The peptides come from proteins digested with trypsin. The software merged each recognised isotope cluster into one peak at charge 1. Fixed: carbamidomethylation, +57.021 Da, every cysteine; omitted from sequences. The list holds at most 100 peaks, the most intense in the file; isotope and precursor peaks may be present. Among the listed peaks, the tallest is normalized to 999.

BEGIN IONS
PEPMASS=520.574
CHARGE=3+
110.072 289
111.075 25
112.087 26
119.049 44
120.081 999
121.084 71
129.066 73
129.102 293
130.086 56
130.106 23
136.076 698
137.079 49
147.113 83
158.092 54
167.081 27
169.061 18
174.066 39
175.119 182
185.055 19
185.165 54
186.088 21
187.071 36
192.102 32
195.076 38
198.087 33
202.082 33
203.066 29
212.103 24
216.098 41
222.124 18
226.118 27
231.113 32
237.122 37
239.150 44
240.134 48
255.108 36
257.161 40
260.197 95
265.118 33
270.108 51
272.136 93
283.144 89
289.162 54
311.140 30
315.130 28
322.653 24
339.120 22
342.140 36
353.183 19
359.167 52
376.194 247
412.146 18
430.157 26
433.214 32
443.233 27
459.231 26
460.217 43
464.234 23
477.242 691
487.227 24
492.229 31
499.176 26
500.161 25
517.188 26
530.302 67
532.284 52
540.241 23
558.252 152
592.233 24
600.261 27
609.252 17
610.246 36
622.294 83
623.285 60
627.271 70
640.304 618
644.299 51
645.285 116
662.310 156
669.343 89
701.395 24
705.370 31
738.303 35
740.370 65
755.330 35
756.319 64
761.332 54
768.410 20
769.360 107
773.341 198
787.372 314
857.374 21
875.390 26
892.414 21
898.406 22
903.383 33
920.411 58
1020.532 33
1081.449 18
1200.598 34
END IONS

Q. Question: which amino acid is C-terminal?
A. It is arginine (R).

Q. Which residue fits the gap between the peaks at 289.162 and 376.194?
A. The gap equals 87.032 and corresponds to serine (S), which has a residue mass of 87.032.

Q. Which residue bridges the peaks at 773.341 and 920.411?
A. The interval measures 147.070 and matches phenylalanine (F), residue mass 147.068.

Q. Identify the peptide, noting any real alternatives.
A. KQGEDSQFYTSNR - firm

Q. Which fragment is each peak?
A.
imm R-NH3 112.087
b2-H2O(2+) 120.081
imm Y 136.076
imm Y isotope 137.079
y1-NH3 158.092
int(GE-H2O) 169.061
y1 175.119
int(DS-H2O) 185.055
int(QG) 186.088
int(GE) 187.071
int(SQ-H2O) 198.087
int(SN) 202.082
int(DS) 203.066
int(SQ) 216.098
int(YT-CO) 237.122
b2-H2O 239.150
b2-NH3 240.134
b2 257.161
int(YT) 265.118
y2-NH3 272.136
int(FY-CO) 283.144
y2 289.162
int(FY) 311.140
int(QGE) 315.130
y3-NH3 359.167
y3 376.194
int(QGED) 430.157
y4-H2O 459.231
y4-NH3 460.217
y4 477.242
b5-H2O 540.241
b5 558.252
y5-H2O 622.294
b6-H2O 627.271
y5 640.304
b6 645.285
b7-H2O 755.330
b7-NH3 756.319
y6-H2O 769.360
b7 773.341
y6 787.372
a8 892.414
y7-NH3 898.406
b8-NH3 903.383
b8 920.411

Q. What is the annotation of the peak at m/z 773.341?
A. Peak at m/z 773.341, assigned b7: the first 7 residues (KQGEDSQ), charge 1+.